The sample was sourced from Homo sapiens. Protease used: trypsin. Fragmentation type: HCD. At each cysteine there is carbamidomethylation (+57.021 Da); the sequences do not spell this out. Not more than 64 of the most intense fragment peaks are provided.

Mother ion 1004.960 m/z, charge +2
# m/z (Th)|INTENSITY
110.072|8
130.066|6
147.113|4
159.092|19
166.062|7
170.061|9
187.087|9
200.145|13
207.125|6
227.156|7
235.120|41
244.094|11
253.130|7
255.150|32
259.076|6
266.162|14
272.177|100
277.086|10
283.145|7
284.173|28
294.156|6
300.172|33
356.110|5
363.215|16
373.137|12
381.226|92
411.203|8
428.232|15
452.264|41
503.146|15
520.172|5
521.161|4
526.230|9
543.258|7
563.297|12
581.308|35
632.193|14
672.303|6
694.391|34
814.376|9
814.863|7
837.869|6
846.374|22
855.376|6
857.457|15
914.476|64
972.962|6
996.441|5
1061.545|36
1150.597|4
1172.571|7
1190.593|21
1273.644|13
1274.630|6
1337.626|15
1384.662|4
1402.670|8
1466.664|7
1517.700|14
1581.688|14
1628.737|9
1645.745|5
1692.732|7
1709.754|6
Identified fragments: 147.113: y1, 284.173: y2, 381.226: y3, 452.264: y4, 581.308: y5, 694.391: y6, 857.457: y7, 914.476: y8, 1061.545: y9, 1190.593: y10, 1337.626: y11, 1466.664: y12, 1581.688: y13, 1709.754: y14, 855.376: y14^2, 300.172: b2, 428.232: b3, 543.258: b4, 672.303: b5, 266.162: y2-H2O, 363.215: y3-H2O, 563.297: y5-H2O, 1172.571: y10-H2O, 1402.670: y12-CH4SO, 1517.700: y13-CH4SO, 1692.732: y14-NH3, 846.374: y14-H2O^2, 411.203: b3-NH3, 526.230: b4-NH3, 272.177: a2, 972.962: prec-CH4SO^2, 996.441: prec-NH3^2, 207.125: internal-PH-CO, 235.120: internal-PH, 244.094: internal-QD, 259.076: internal-EM[+15.9949]-H2O, 277.086: internal-EM[+15.9949], 373.137: internal-QDE, 520.172: internal-QDEM[+15.9949], 110.072: imm(H), 159.092: imm(W)
Best candidate: WIQDEM[+15.9949]EFGYIEAPHK
Conf.: almost certain
Modified residues: oxidation on M6 | Formula: C92H129N21O28S | Theoretical neutral mass: 2007.9037 Da | Intensity explained: 80% | Bond coverage: 14 of 15 | Protein: Protein-arginine deiminase type-1 (PADI1, Q9ULC6) | Residues: 349-364